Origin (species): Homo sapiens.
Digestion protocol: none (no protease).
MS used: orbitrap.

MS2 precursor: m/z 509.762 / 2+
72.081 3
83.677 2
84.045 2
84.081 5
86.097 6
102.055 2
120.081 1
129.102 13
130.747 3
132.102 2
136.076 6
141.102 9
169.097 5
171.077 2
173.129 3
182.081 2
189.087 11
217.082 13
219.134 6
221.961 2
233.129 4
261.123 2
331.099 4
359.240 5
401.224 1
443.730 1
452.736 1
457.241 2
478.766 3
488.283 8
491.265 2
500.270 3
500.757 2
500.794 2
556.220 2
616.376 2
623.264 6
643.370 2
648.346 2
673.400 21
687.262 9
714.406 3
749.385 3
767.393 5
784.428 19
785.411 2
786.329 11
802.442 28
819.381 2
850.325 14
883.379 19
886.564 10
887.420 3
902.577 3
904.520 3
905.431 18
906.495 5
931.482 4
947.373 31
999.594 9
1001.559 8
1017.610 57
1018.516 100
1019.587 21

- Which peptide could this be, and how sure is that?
  SEEGKEARL, 99%

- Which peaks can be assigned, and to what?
  132.102 -> y1, 359.240 -> y3, 488.283 -> y4, 616.376 -> y5, 673.400 -> y6, 802.442 -> y7, 931.482 -> y8, 217.082 -> b2, 887.420 -> b8, 784.428 -> y7-H2O, 785.411 -> y7-NH3, 457.241 -> y8-H2O^2, 189.087 -> a2, 500.757 -> precursor-H2O^2, 1018.516 -> precursor, 84.045 -> immonium E-H2O, 84.081 -> immonium K-NH3, 86.097 -> immonium L/I, 102.055 -> immonium E

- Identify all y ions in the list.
  y1, y3, y4, y5, y6, y7 and y8.

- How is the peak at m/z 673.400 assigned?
  m/z 673.400 represents y6, namely the last 6 residues (GKEARL), charge 1+.

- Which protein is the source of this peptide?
  Protein PML (PML, P29590), residues 493 to 501.

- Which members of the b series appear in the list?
  b2 and b8.